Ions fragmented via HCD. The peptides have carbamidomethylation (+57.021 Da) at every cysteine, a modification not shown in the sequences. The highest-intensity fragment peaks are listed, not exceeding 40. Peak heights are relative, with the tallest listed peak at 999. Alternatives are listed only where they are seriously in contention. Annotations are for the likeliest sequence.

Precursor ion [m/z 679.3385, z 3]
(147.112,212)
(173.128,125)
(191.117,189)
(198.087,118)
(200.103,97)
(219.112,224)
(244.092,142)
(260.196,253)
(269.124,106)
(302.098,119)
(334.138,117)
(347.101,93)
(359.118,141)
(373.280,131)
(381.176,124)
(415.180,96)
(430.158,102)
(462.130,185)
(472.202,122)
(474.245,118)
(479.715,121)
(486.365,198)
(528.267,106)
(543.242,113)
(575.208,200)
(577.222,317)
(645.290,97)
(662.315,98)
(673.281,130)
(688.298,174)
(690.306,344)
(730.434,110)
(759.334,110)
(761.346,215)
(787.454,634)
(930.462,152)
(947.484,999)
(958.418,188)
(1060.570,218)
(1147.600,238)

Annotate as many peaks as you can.
147.112 is y1 | 191.117 is a2 | 200.103 is int AQ | 219.112 is b2 | 244.092 is int DQ | 260.196 is y2 | 302.098 is int ADD | 334.138 is b3 | 347.101 is int CGE | 359.118 is int DDQ | 373.280 is y3 | 415.180 is int GEDL | 430.158 is int ADDQ | 462.130 is int CGED | 472.202 is int DDQI | 474.245 is y8++ | 486.365 is y4 | 577.222 is b5 | 662.315 is a6 | 673.281 is b6-NH3 | 690.306 is b6 | 730.434 is y6 | 761.346 is b7 | 787.454 is y7 | 930.462 is y8-NH3 | 947.484 is y8 | 958.418 is b9-H2O | 1060.570 is y9 | 1147.600 is y10

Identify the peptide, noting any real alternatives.
FADDQIAQSLCGEDLIIK (confidence 0.99)

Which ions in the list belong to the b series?
b2, b3, b5, b6 and b7.

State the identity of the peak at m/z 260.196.
Ion: y2. m/z: 260.196. Corresponds to the last 2 residues (IK), charge 1+.

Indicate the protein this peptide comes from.
TAR DNA-binding protein 43 (TARDBP, Q13148), residues 234 to 251.

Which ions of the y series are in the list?
y1, y2, y3, y4, y6, y7, y8, y9 and y10.